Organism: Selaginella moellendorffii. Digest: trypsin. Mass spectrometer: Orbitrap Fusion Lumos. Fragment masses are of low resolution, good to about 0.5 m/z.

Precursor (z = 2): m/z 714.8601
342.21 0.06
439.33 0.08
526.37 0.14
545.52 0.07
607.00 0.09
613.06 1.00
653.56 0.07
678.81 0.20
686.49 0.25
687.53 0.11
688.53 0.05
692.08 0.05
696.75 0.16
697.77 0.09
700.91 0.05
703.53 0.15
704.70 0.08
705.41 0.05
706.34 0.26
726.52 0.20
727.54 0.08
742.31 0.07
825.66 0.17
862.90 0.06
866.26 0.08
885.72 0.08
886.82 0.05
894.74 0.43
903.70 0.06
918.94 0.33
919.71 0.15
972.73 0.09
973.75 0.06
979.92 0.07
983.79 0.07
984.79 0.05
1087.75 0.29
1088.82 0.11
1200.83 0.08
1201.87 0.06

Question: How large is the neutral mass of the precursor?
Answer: It comes to 1427.706 Da, via (m/z − 1.00728) × 2.

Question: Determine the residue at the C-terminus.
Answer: Arginine, symbol R.

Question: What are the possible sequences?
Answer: NNIDFVSLSYTR (confidence 99%)

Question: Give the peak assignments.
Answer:
y4 526.37
y6 +SL 726.52
y7 +V 825.66
y8 +F 972.73
y9 +D 1087.75
y10 +I 1200.83
b3 +NNI 342.21
b6 +DFV 703.53
b8 +SL 903.70
b6-NH3 686.49
b8-H2O 885.72
b4-H2O or y3 439.33
parent-H2O^2 706.34
b6-NH3+i 687.53
b6+i 704.70
y6+i 727.54
b8-H2O+i 886.82
y9+i 1088.82
y10+i 1201.87

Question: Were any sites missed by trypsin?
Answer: No missed cleavages.